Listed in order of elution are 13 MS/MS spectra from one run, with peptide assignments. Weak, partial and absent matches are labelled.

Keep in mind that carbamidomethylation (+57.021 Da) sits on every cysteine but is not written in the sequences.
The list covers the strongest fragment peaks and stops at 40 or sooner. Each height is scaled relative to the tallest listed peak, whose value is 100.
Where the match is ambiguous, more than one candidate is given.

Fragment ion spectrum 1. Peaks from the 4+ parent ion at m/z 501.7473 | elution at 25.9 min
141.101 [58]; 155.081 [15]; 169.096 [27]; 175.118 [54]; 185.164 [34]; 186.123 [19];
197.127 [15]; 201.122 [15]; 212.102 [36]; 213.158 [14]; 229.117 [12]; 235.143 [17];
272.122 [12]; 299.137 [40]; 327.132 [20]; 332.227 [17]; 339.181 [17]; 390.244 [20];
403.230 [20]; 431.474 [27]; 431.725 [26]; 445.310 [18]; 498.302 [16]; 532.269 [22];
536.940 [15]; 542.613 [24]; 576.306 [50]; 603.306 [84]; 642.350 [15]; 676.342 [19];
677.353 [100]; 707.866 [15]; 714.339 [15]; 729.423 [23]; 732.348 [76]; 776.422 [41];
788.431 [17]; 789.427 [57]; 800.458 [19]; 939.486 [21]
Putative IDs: not identified

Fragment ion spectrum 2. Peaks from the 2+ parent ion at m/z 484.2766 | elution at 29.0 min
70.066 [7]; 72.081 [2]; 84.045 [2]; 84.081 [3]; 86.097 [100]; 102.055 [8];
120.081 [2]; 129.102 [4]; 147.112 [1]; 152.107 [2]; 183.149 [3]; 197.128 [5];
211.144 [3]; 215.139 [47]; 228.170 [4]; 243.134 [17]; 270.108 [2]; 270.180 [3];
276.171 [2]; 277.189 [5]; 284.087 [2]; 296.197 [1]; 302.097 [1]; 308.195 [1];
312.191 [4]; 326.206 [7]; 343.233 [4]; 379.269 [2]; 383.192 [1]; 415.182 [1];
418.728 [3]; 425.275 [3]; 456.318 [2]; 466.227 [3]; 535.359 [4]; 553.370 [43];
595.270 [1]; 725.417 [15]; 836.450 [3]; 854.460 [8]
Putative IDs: unidentified

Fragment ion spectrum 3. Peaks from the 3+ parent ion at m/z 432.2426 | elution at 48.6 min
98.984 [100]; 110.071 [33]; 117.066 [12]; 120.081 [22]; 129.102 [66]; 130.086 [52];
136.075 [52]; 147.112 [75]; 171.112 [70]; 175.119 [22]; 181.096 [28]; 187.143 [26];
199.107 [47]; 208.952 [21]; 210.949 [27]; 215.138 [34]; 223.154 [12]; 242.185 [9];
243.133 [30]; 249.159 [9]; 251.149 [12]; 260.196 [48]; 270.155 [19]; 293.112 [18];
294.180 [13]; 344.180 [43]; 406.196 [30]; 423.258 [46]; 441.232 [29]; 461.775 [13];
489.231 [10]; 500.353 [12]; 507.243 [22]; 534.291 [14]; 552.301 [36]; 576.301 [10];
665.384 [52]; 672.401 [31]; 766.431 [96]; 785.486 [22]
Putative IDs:
1. SGDIHIGDLLVR 90%
Chemical formula: C56H95N17O18 | Monoisotopic mass: 1293.7041 Da | Share of listed intensity explained: 11%
Peak labels:
98.984 [100] ?; 110.071 [33] immonium H; 117.066 [12] a2; 120.081 [22] ?; 129.102 [66] ?; 130.086 [52] ?;
136.075 [52] ?; 147.112 [75] ?; 171.112 [70] ?; 175.119 [22] y1; 181.096 [28] ?; 187.143 [26] ?;
199.107 [47] ?; 208.952 [21] ?; 210.949 [27] ?; 215.138 [34] ?; 223.154 [12] ?; 242.185 [9] ?;
243.133 [30] ?; 249.159 [9] ?; 251.149 [12] ?; 260.196 [48] ?; 270.155 [19] ?; 293.112 [18] ?;
294.180 [13] ?; 344.180 [43] ?; 406.196 [30] ?; 423.258 [46] ?; 441.232 [29] ?; 461.775 [13] y8^2+;
489.231 [10] ?; 500.353 [12] y4; 507.243 [22] ?; 534.291 [14] ?; 552.301 [36] ?; 576.301 [10] ?;
665.384 [52] ?; 672.401 [31] y6; 766.431 [96] ?; 785.486 [22] y7

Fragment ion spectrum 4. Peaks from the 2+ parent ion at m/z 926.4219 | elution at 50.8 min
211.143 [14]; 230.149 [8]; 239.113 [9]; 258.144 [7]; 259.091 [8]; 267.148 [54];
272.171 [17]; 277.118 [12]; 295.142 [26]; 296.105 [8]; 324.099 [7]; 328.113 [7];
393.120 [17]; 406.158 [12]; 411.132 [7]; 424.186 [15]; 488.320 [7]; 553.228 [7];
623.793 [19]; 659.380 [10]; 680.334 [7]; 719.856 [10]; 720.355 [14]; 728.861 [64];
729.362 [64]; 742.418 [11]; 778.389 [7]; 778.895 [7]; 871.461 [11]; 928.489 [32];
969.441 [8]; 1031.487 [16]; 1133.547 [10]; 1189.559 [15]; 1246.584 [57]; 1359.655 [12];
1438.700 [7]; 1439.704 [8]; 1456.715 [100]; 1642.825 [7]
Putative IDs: not identified

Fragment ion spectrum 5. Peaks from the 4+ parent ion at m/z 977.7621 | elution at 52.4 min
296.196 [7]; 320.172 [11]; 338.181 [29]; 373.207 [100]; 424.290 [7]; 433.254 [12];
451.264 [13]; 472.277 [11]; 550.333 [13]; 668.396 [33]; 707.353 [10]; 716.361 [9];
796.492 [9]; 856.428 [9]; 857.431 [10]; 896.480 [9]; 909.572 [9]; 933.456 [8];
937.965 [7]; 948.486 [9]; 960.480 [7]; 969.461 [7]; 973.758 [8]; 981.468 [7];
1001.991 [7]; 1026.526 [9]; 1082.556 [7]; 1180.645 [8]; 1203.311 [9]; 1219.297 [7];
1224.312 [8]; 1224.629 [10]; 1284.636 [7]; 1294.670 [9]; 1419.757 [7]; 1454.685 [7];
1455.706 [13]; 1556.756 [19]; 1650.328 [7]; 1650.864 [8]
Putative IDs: no peptide assigned

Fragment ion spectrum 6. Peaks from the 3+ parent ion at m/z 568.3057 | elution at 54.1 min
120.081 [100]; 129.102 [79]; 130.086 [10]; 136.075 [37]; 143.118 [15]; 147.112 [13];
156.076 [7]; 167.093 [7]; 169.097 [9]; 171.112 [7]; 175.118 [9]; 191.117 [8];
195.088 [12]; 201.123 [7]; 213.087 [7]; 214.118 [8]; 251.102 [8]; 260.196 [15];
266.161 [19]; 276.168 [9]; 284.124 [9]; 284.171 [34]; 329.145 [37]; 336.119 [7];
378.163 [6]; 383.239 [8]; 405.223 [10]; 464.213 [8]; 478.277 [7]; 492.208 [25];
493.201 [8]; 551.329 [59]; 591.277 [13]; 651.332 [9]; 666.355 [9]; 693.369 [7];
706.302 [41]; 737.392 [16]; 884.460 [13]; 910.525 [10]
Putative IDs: not identified

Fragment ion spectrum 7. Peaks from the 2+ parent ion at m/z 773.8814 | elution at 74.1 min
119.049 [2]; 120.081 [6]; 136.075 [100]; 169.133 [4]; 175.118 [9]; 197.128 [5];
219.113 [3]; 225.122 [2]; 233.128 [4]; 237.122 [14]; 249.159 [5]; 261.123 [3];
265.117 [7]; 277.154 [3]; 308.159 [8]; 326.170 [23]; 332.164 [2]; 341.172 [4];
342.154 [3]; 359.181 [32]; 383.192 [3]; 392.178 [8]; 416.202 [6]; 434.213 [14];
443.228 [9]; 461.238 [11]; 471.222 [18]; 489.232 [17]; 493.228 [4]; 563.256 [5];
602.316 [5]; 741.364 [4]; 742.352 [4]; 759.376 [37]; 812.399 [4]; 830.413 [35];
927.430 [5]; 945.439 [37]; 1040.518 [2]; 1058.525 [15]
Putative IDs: no peptide assigned

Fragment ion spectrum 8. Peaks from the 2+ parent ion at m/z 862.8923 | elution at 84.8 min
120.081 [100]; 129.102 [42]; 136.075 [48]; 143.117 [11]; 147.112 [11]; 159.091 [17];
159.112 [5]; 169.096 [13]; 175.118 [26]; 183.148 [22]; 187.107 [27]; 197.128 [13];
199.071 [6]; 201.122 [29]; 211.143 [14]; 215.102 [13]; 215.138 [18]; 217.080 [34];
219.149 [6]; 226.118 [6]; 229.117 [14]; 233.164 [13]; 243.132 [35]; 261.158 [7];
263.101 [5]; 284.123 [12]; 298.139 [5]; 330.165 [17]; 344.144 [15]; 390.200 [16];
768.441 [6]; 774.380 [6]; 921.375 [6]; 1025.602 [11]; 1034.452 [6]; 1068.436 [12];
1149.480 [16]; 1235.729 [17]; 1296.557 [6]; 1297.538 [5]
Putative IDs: unknown

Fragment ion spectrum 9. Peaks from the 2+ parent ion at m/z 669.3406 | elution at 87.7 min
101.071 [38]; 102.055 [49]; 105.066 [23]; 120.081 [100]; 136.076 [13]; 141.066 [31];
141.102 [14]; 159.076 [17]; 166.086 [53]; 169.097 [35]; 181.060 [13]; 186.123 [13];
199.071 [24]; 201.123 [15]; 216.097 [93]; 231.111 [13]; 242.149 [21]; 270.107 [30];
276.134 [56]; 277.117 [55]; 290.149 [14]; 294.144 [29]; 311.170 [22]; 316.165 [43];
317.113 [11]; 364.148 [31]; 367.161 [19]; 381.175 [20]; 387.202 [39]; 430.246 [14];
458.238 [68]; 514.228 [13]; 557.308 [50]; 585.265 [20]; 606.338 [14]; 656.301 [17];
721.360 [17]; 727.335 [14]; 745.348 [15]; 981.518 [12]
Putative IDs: unknown

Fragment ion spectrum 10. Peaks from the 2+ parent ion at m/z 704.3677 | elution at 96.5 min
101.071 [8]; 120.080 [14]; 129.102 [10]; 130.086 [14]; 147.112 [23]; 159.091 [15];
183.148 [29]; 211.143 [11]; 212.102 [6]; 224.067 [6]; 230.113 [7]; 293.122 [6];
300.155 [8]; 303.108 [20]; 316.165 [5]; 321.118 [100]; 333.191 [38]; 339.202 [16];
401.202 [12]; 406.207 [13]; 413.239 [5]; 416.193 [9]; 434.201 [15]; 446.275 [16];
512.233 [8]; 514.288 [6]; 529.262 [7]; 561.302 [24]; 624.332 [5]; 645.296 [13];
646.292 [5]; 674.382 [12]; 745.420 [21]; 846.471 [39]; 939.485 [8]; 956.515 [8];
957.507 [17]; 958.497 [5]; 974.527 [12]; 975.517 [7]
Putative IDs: not identified

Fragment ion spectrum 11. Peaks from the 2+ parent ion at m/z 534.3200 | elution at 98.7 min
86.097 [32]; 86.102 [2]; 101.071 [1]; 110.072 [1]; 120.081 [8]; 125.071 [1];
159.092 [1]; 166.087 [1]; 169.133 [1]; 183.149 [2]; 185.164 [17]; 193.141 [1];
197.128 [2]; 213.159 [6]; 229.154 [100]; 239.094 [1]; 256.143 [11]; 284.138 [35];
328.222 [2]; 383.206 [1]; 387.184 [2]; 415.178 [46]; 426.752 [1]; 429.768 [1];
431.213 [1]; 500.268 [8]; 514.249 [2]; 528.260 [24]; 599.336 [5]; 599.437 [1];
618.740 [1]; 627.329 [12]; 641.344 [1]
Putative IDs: none found

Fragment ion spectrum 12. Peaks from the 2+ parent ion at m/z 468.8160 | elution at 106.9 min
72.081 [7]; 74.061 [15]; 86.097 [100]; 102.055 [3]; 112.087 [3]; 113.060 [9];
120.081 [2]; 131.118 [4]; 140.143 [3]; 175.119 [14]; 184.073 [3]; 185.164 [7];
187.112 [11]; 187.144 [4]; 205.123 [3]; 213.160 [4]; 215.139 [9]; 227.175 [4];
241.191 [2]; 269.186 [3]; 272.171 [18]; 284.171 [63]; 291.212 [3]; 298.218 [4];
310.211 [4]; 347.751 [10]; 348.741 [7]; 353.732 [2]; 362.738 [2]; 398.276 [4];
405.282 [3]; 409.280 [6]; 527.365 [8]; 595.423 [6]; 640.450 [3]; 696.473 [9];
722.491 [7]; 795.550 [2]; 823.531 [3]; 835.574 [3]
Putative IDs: unidentified

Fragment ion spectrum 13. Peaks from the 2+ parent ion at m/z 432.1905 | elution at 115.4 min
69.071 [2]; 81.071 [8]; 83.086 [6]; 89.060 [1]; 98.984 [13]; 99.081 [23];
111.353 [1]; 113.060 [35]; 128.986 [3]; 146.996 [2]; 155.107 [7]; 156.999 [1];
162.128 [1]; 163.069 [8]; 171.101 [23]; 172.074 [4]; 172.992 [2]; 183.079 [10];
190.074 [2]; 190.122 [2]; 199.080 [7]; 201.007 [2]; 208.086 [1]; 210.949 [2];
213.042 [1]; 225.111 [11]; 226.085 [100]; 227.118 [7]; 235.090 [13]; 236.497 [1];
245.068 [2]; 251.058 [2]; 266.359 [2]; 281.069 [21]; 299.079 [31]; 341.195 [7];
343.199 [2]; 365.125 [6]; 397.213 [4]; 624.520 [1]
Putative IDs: not identified

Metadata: Material from Phaeodactylum tricornutum was analysed. Sample conditions: material: cells. Digest: trypsin. Mass spectrometer: Q Exactive Plus.